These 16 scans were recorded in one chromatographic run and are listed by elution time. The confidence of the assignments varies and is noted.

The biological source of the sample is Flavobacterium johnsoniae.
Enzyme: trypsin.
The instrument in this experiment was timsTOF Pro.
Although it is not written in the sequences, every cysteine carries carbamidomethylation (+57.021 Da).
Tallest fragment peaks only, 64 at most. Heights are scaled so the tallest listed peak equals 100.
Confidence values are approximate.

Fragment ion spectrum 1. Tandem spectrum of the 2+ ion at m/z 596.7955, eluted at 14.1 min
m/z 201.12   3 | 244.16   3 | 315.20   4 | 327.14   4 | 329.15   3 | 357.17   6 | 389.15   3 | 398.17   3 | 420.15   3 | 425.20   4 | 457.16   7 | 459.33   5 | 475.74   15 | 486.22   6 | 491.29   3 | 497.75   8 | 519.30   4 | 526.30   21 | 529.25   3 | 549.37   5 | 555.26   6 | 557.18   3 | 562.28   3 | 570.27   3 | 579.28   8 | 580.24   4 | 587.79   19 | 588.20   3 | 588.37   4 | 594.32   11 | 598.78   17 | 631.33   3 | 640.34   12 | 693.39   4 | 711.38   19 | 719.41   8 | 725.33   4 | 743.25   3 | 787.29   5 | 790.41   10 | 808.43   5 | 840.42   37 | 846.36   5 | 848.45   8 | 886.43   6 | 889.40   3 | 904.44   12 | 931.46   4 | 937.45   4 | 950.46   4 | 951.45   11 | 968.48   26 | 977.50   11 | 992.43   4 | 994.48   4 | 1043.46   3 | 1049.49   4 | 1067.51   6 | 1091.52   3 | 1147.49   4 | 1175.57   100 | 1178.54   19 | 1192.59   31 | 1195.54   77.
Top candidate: QSEEMEALKK - 90%
Ion assignments: b4-NH3+ (457.16), y4+ (459.33), precursor-H2O++ (587.79), b5-NH3+ (588.20), y5+ (588.37), y6+ (719.41), b7-H2O+ (787.29), y7+ (848.45), y8+ (977.50), precursor+ (1192.59)

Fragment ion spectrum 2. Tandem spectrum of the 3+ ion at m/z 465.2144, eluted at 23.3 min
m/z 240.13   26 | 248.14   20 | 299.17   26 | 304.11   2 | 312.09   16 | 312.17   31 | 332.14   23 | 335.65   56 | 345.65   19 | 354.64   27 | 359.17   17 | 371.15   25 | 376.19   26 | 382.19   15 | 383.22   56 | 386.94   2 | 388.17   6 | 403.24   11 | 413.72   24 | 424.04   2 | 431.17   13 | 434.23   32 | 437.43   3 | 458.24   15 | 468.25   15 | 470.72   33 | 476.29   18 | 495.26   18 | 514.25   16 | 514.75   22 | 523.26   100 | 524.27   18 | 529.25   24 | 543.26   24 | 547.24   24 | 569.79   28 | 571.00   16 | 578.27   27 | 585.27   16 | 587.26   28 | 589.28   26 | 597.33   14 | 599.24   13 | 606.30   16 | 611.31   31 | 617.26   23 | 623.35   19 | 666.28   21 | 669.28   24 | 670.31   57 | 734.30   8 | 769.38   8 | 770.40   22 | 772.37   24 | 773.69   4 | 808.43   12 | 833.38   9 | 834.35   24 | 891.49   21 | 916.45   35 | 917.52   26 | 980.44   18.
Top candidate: GVEQFVM[+15.9949]GM[+15.9949]AHR - 90%
Ion assignments: y2+ (312.17), y3+ (383.22), b5-H2O+ (543.26), y5+ (587.26), y6-CH4SO+ (670.31), y6+ (734.30), y7+ (833.38), y8+ (980.44)

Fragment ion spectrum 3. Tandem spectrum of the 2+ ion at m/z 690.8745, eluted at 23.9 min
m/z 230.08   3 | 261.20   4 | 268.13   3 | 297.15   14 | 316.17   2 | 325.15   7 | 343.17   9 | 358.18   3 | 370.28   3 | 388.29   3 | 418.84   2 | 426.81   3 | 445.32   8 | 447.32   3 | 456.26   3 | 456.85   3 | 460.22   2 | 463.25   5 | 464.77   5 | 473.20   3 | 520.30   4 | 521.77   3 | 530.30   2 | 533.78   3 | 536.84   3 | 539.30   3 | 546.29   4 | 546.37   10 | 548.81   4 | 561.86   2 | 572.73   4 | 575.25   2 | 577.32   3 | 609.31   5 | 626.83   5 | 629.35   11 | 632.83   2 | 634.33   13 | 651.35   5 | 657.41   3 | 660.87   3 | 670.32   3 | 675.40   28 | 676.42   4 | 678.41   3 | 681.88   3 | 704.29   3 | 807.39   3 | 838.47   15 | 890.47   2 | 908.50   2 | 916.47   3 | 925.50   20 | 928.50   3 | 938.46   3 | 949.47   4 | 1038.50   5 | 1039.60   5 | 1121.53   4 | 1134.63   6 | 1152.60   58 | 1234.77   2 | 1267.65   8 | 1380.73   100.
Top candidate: LDGGLSYETGKIK - 99%
Ion assignments: b3-H2O+ (268.13), b4-H2O+ (325.15), y3-H2O+ (370.28), y3+ (388.29), y4+ (445.32), y8++ (463.25), y10-H2O++ (539.30), y5+ (546.37), b12-NH3++ (609.31), y12++ (634.33), y6+ (675.40), precursor-H2O++ (681.88), y7+ (838.47), y8+ (925.50), b11+ (1121.53), y11-H2O+ (1134.63), y12+ (1267.65), precursor+ (1380.73)

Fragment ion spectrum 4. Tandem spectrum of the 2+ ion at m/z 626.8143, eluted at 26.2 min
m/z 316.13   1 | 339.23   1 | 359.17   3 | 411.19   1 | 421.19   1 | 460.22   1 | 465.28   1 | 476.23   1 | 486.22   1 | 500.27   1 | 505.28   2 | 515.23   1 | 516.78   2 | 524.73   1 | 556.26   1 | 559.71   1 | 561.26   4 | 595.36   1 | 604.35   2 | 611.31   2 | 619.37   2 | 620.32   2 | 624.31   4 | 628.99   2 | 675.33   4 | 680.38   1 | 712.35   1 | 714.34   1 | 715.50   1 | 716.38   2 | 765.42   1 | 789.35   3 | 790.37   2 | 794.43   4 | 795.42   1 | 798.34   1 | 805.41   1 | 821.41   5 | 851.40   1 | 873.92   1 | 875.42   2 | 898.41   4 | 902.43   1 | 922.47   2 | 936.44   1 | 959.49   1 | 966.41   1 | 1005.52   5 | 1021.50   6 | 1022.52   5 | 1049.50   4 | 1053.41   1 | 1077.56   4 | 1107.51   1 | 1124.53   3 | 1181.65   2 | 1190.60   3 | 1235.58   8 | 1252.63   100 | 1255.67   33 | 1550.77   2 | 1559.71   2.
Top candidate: KDSQGLCFIGK - 90%
Ion assignments: b6-H2O+ (611.31), y5+ (624.31), b7+ (789.35), y7+ (794.43), y8+ (922.47), b8+ (936.44), a9+ (1021.50), b9+ (1049.50), y10-NH3+ (1107.51), y10+ (1124.53), precursor+ (1252.63)

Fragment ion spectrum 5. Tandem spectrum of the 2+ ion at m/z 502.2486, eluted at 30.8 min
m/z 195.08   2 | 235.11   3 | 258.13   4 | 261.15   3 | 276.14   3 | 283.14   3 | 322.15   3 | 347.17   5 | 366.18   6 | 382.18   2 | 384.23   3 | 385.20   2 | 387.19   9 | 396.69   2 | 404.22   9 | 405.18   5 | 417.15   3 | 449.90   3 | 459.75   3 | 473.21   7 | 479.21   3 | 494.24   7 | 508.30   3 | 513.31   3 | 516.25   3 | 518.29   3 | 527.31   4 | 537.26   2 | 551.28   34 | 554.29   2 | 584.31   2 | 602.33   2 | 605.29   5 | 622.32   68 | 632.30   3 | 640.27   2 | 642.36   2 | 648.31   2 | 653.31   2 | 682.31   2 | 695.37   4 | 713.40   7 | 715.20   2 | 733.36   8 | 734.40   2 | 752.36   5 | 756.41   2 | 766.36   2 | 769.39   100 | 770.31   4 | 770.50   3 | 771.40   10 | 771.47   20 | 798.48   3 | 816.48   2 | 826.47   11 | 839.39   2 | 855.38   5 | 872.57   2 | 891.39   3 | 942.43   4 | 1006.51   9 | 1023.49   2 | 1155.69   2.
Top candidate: AYFAFQEK - 99%
Ion assignments: b2+ (235.11), y4++ (276.14), int(FAF) (366.18), b3+ (382.18), y6++ (385.20), y3-NH3+ (387.19), y3+ (404.22), int(FQE) (405.18), int(FAFQ) (494.24), y4+ (551.28), y5-NH3+ (605.29), y5+ (622.32), y6-NH3+ (752.36), y6+ (769.39)

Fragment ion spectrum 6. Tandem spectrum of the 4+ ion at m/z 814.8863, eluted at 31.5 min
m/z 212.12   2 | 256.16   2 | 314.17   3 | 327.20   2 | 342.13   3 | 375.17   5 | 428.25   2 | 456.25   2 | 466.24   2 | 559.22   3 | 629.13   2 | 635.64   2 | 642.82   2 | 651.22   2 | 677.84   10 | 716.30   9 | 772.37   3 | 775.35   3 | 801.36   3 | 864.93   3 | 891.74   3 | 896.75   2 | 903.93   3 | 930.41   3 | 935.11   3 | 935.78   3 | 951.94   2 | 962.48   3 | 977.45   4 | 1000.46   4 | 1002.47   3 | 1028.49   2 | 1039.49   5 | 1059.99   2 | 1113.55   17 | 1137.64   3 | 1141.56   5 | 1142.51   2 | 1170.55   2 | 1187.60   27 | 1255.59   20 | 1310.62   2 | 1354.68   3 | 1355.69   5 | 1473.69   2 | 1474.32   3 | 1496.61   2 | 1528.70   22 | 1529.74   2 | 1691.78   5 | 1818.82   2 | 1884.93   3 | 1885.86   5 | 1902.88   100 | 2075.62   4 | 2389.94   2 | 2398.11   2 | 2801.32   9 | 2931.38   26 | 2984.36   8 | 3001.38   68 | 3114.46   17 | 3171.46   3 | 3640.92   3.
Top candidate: AAIAELQSHGYNVPNYPEDPQNDSEKEIK - 90%
Ion assignments: b3+ (256.16), int(IAE) (314.17), b4+ (327.20), int(PNY) (375.17), a5+ (428.25), b5+ (456.25), int(LQSH) (466.24), y11-H2O++ (642.82), b13++ (677.84), b16++ (864.93), y23+++ (896.75), y16++ (951.94), y8+ (962.48), y25+++ (977.45), b11+ (1141.56), y10-NH3+ (1170.55), y10+ (1187.60), b12+ (1255.59), b13+ (1354.68), b13+ isotope (1355.69), y13+ (1528.70), y14+ (1691.78), y16-NH3+ (1885.86), y16+ (1902.88), y24+ (2801.32), y26-NH3+ (2984.36), y26+ (3001.38), y27+ (3114.46)

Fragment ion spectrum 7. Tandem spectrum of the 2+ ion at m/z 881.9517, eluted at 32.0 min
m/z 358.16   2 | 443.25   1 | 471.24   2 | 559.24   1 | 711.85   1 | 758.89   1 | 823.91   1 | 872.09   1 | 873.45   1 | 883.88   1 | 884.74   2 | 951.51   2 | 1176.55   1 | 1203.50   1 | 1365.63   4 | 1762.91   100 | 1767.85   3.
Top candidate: VEELVNETDVNKAFR - 60%
Ion assignments: b3+ (358.16), a4+ (443.25), b4+ (471.24), y13-H2O++ (758.89), y14-NH3++ (823.91), precursor-NH3++ (873.45), y10-NH3+ (1176.55)

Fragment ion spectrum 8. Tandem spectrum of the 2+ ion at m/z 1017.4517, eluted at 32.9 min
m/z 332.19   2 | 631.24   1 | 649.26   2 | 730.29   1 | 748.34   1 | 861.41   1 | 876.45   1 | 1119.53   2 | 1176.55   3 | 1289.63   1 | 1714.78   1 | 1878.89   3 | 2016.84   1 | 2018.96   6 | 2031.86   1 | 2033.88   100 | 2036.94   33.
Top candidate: DKFGYETGPWENYDANK - 60%
Ion assignments: y3+ (332.19), precursor+ (2033.88)

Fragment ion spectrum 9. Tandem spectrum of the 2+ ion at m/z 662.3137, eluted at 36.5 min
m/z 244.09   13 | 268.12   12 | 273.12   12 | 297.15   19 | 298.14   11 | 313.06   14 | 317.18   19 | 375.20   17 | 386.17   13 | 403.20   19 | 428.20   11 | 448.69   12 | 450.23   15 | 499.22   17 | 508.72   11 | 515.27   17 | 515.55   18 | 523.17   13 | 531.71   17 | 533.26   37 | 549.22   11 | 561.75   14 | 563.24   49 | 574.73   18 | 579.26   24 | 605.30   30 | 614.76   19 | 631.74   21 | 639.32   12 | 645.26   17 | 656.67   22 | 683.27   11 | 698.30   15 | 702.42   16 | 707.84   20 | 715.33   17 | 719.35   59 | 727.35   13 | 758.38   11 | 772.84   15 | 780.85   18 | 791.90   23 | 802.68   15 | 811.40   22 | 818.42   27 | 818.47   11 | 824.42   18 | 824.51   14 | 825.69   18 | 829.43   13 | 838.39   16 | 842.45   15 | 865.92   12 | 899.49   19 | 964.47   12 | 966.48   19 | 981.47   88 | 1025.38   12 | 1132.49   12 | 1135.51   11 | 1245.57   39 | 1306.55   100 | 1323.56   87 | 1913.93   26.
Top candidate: GEGVYVWDVDGK - 90%
Ion assignments: b3+ (244.09), y5+ (533.26), b6+ (605.30), y6+ (719.35), y8+ (981.47)

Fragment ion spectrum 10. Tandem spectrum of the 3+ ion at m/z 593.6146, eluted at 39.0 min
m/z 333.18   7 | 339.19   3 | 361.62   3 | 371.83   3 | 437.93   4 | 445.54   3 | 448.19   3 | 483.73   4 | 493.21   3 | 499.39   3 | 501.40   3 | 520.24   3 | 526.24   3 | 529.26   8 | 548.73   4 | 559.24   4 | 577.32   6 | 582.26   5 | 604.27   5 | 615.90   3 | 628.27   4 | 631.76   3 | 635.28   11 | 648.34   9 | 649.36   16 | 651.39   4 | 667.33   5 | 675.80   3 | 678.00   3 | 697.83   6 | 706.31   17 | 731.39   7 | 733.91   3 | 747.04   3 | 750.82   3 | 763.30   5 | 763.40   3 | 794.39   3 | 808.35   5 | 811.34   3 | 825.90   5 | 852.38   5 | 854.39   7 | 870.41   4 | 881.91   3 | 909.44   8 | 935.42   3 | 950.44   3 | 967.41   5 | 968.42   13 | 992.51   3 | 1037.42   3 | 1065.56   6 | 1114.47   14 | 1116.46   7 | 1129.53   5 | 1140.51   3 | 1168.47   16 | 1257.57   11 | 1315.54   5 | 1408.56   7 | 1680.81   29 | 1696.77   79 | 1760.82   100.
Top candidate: QGSLHEAFNM[+15.9949]AMLWK - 90%
Ion assignments: b9-H2O++ (483.73), y8-NH3++ (520.24), y4+ (577.32), b6-NH3+ (635.28), y5+ (648.34), b7-NH3+ (706.31), y6-CH4SO+ (731.39), b14-NH3++ (808.35), y14++ (825.90), b8+ (870.41), y7+ (909.44), b9-NH3+ (967.41), y8-CH4SO+ (992.51), b10-NH3+ (1114.47), b12-H2O+ (1315.54)

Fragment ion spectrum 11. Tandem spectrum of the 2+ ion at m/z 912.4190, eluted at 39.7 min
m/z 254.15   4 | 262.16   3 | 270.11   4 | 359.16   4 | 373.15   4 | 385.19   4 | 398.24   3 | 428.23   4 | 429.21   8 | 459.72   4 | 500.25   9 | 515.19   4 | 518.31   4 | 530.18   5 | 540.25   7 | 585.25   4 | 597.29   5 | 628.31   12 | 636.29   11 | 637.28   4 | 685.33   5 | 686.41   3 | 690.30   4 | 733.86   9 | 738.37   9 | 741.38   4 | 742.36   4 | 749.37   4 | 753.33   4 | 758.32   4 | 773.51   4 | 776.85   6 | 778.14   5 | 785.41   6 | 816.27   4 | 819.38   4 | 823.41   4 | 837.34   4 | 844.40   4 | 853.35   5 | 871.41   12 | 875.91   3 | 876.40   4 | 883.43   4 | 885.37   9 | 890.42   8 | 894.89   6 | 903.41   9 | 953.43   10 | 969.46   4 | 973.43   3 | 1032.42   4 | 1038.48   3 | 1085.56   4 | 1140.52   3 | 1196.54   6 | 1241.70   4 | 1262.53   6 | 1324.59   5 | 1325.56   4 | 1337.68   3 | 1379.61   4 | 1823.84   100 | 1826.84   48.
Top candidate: WAELGAGWTTDPDYNK - 90%
Ion assignments: b4+ (500.25), b6+ (628.31), y5+ (636.29), b7+ (685.33), y15++ (819.38), b8+ (871.41), precursor-H2O++ (903.41), y8+ (953.43), y10+ (1196.54), y12+ (1324.59), precursor+ (1823.84)

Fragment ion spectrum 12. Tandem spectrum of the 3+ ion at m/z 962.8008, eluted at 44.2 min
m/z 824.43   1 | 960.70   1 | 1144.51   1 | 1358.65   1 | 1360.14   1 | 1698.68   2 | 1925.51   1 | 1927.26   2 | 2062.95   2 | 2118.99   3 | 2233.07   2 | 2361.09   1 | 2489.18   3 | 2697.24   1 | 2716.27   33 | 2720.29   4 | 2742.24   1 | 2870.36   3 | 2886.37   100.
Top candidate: GLPEGAELGPHGIMVFHDYEDGLAYAK - 60%
Ion assignments: b9+ (824.43), y10+ (1144.51), y25++ (1358.65), y18+ (2062.95), y20+ (2233.07), y25+ (2716.27), precursor+ (2886.37)

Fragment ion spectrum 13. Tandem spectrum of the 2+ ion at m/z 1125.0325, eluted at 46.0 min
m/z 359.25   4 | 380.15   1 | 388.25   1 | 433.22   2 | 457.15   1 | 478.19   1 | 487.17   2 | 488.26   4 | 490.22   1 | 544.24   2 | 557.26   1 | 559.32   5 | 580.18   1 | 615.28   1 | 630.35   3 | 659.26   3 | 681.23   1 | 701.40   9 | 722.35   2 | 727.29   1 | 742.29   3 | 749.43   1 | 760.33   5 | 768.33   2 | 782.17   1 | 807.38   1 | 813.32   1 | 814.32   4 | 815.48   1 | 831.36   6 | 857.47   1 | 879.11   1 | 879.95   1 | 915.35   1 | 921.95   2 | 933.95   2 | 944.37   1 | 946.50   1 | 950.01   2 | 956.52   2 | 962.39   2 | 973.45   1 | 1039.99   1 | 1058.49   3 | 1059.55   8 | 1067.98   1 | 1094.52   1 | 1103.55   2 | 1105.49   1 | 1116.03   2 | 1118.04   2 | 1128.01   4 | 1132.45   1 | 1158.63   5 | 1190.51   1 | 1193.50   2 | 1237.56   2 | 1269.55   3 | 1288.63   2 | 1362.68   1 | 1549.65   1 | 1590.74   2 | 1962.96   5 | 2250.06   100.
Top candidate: ATNQEDTAMEVNMIAAAEIAR - 99%
Ion assignments: y3+ (359.25), b5+ (544.24), y5+ (559.32), y6+ (630.35), b6+ (659.26), y7+ (701.40), b7-H2O+ (742.29), b7+ (760.33), b8-H2O+ (813.32), b8-NH3+ (814.32), b8+ (831.36), b9-H2O+ (944.37), b9+ (962.39), y18-NH3++ (973.45), y10+ (1059.55), precursor-H2O++ (1116.03), y11+ (1158.63), b11+ (1190.51), y18+ (1962.96)

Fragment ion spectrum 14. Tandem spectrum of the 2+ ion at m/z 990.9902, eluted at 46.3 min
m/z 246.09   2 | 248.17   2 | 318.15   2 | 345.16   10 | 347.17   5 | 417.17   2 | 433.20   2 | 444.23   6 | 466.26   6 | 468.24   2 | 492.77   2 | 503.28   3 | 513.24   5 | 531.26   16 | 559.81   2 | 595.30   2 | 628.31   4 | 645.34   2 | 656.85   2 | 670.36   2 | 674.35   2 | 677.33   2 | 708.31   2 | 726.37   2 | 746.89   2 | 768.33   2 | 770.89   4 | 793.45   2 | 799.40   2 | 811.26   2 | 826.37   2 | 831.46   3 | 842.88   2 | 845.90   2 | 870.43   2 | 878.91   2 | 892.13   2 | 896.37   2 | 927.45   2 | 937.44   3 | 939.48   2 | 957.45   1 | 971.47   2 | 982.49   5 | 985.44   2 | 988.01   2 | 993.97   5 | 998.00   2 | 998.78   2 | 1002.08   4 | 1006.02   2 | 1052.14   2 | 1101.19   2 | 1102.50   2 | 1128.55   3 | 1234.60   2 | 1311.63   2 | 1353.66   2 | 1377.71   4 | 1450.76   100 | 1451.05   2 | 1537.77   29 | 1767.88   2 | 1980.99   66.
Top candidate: VNMVSPPEGLTGEGFFATK - 90%
Ion assignments: b3+ (345.16), b4+ (444.23), y4+ (466.26), b5-H2O+ (513.24), b5+ (531.26), b6+ (628.31), y6+ (670.36), y13++ (677.33), y7+ (799.40), precursor-NH3++ (982.49), b13+ (1311.63), y13+ (1353.66), y15+ (1537.77), y17+ (1767.88)

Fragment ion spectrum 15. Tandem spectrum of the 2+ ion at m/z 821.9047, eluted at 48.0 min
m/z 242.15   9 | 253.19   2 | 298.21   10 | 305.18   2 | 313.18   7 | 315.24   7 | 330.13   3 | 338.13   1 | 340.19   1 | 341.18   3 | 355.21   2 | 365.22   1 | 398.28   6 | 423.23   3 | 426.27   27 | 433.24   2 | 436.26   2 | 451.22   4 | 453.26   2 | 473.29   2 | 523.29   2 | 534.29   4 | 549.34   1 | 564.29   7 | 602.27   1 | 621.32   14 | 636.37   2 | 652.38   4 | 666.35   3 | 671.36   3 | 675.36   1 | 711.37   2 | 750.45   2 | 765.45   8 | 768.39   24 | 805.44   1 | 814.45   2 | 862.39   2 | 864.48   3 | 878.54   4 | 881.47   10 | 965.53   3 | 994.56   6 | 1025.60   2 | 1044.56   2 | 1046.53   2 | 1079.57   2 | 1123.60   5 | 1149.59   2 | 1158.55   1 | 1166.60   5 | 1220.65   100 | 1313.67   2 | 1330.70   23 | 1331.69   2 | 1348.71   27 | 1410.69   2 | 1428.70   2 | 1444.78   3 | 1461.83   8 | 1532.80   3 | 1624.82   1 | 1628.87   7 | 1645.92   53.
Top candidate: DVDFSNTDLSLAAFK - 90%
Ion assignments: b3+ (330.13), y3+ (365.22), y4+ (436.26), y5+ (549.34), y6+ (636.37), y8+ (864.48), y9+ (965.53), y10+ (1079.57), y11-NH3+ (1149.59), y11+ (1166.60), y12+ (1313.67), y13-H2O+ (1410.69), y13+ (1428.70)

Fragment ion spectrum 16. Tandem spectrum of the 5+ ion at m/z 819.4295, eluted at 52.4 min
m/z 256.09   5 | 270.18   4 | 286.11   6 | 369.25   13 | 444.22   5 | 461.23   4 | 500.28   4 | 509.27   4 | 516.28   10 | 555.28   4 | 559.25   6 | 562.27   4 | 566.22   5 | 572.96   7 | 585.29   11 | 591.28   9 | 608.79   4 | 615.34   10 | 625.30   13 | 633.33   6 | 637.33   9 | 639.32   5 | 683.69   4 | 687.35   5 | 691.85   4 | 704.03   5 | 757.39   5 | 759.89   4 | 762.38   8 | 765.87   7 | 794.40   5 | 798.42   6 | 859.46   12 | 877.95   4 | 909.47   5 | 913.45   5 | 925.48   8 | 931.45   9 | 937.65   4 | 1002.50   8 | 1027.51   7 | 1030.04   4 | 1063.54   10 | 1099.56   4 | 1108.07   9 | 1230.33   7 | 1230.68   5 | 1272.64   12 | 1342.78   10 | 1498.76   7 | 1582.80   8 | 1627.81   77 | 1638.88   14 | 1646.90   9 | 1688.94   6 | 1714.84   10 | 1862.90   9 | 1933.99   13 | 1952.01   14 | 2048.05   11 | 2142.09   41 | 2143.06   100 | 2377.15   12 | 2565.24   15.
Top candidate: VGVLVPIHGDLEITSDAYAPIAFSPTGTPTAFGNVHSVDK - 90%
Ion assignments: int(GVL) (270.18), b4+ (369.25), int(PIAFS) (516.28), int(PTGTPT) (555.28), b12++ (615.34), int(PIHGDL) (633.33), y15++ (765.87), y7+ (798.42), y18++ (931.45), y9+ (1002.50), y21-NH3++ (1063.54), b13+ (1342.78), y16+ (1627.81), y17+ (1714.84), y36++ (1862.90), b20+ (2048.05), y21+ (2143.06), y23+ (2377.15)